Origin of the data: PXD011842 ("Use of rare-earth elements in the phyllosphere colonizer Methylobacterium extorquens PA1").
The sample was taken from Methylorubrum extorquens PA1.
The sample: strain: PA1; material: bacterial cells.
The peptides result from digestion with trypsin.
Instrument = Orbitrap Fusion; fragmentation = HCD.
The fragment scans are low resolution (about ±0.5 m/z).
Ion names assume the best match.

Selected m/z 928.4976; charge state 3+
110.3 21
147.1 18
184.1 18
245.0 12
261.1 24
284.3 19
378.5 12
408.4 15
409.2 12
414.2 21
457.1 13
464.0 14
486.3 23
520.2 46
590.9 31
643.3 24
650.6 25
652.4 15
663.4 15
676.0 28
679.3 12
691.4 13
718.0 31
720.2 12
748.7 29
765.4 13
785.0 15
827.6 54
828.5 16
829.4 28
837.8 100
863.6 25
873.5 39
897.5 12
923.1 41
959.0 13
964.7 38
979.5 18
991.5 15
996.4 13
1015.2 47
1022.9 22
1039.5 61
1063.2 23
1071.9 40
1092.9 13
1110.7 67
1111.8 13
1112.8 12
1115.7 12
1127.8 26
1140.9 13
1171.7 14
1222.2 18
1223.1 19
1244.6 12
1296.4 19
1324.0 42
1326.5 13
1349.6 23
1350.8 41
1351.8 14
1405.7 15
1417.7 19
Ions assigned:
mz,ion
147.1,y1 +K
261.1,y2 +N
652.4,y5 +LMF
1349.6,y11
837.8,y14 2+ +PNL
979.5,y17 2+ +VIA
1127.8,y20 2+ +LLA
1324.0,y24 2+
643.3,b6
827.6,b8 +LA
414.2,b8 2+
464.0,b9 2+ +V
1039.5,b10 +I
520.2,b10 2+
1110.7,b11 +A
718.0,b14 2+ +PNL
959.0,b18 2+
1417.7,b14-NH3
828.5,b8 iso1
1111.8,b11 iso1
Possible peptides: {"HGFTSLLAVIAPNLPC[Carbamidomethyl]KPNTLMFNK": 0.99}
Precursor error: +1.7 ppm
Intensity explained: 42%
Cleavages seen: 12 of 24
Protein match: 5,6,7,8-tetrahydromethanopterin hydro-lyase (Mchl_2169, B7KXE2)
Protein positions: 47-71
Observed mass: 2782.471 Da